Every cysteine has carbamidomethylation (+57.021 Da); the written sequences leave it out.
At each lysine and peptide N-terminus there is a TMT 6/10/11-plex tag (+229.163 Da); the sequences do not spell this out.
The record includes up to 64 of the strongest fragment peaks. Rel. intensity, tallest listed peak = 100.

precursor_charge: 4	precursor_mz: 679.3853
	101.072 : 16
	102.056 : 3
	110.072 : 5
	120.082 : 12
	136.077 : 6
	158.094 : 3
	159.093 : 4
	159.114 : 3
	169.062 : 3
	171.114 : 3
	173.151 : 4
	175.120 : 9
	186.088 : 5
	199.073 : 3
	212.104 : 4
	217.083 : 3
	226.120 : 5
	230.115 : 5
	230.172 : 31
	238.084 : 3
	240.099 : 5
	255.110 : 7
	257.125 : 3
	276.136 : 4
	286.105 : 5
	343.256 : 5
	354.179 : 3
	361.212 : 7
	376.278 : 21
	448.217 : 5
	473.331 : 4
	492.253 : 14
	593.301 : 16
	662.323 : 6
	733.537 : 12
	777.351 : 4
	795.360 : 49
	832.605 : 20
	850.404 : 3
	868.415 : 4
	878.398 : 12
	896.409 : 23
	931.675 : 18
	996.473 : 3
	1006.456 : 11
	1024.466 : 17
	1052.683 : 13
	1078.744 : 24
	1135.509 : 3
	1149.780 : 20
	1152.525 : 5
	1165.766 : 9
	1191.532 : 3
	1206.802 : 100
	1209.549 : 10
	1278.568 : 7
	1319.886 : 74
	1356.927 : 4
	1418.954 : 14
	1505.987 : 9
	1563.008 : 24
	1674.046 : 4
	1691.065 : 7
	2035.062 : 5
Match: MMTSDTQQGSVIGAFVVKK
Estimated probability: 0.99
Lower-ranked matches: none
Modifications: only the fixed ones
Theoretical neutral mass: 2713.5115 Da
Intensity explained: 85%
Bond coverage: 17 of 18
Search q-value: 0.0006
Protein match: ABC-type transporter, periplasmic component: HAAT family (H16_A3630, Q0K5N4)
Location: 148-166
Residues the ladder does not order: S4-D5
Fragment ions:
- 1206.802: y7+
- 1319.886: y8+
- 795.360: b5+
- 230.172: whole tag
- 1078.744: y5+
- 1563.008: y11+
- 896.409: b6+
- 376.278: y1+
- 1149.780: y6+
- 832.605: y3+
- 931.675: y4+
- 1024.466: b7+
- 593.301: b3+
- 101.072: imm. Q
- 1418.954: y9+
- 492.253: b2+
- 878.398: b6-H2O+
- 733.537: y2+
- 120.082: imm. F
- 1006.456: b7-H2O+
- 1209.549: b9+
- 1505.987: y10+
- 361.212: b1+
- 1278.568: b10-H2O+
- 1691.065: y12+
- 662.323: b4-H2O+
- 230.115: int. TQ
- 186.088: int. QG
- 1152.525: b8+
- 1674.046: y12-NH3+
- 868.415: a6+
- 212.104: int. TQ-H2O
- 777.351: b5-H2O+
- 276.136: int. GAF
- 199.073: int. DT-H2O
- 1135.509: b8-NH3+
- 257.125: int. QQ
- 171.114: int. IG
- 158.094: int. QG-CO
- 217.083: int. DT
- 996.473: a7+
- 1191.532: b9-H2O+

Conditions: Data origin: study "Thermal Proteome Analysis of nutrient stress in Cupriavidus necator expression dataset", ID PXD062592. Organism of origin: Cupriavidus necator H16. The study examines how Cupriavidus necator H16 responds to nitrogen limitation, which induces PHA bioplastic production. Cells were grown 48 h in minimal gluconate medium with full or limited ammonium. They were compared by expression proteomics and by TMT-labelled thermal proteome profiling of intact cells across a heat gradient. The enzyme used for digestion was trypsin. Mass spectrometer used: Q Exactive. Where isotope peaks gave a fragment's charge, it was converted to its singly charged m/z.